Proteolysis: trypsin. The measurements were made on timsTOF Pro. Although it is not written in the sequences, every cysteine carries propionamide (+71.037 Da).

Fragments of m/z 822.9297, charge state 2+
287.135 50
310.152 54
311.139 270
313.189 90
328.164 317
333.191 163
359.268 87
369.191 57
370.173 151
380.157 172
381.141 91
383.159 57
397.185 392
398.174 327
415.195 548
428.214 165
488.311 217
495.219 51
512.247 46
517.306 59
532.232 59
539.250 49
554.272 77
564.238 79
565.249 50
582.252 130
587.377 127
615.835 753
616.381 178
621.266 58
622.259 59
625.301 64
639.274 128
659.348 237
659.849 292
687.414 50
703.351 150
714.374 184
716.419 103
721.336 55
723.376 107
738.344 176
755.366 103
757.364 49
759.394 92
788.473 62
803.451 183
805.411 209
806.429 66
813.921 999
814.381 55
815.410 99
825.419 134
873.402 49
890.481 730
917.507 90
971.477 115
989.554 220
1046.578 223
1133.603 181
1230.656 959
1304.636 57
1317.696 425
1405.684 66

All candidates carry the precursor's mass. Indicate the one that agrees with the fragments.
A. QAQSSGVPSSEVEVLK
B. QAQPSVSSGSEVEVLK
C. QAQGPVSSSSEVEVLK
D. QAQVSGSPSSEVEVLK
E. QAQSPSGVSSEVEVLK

Candidate E, QAQSPSGVSSEVEVLK. b and y ions matched to peaks: 14 for A, 11 for B, 11 for C, 11 for D and 18 for E.

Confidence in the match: high
Peak identities: 359.268 = y3; 488.311 = y4; 587.377 = y5; 716.419 = y6; 803.451 = y7; 890.481 = y8; 989.554 = y9; 1046.578 = y10; 1133.603 = y11; 1230.656 = y12; 615.835 = y12++; 1317.696 = y13; 659.348 = y13++; 723.376 = y14++; 328.164 = b3; 415.195 = b4; 512.247 = b5; 755.366 = b8; 714.374 = y14-H2O++; 310.152 = b3-H2O; 311.139 = b3-NH3; 397.185 = b4-H2O; 398.174 = b4-NH3; 495.219 = b5-NH3; 582.252 = b6-NH3; 639.274 = b7-NH3; 738.344 = b8-NH3; 813.921 = precursor-H2O++; 287.135 = int AQS; 428.214 = int PSGVS; 659.849 = y13++ M+1